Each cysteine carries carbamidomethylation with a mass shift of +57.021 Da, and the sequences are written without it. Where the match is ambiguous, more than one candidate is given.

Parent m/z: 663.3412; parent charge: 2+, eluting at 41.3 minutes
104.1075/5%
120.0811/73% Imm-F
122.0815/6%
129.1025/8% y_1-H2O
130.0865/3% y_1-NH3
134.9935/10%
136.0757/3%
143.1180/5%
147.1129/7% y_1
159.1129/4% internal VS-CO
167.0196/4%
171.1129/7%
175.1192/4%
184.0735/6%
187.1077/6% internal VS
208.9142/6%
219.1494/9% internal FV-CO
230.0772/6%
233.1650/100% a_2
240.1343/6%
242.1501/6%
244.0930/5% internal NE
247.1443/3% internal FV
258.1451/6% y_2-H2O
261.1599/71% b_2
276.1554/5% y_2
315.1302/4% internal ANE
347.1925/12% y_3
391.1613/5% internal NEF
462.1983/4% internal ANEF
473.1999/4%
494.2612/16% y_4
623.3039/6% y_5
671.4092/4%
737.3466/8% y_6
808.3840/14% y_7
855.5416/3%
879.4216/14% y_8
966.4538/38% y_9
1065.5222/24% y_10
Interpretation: LFVSAANEFAEK - near certain, 99%
Modified residues: none; Error: +1.2 ppm; Explained intensity: 84%; Precursor neutral mass: 1324.668 Da

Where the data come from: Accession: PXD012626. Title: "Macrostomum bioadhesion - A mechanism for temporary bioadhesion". In terms of species, the sample is from Macrostomum lignano. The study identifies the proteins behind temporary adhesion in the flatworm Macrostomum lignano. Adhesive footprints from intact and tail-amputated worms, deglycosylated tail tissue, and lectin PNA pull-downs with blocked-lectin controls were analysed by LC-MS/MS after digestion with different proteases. Conditions of this sample: strain: DV1. Enzyme used for proteolysis: trypsin. Tandem mass spectra were obtained on Q Exactive by means of HCD fragmentation.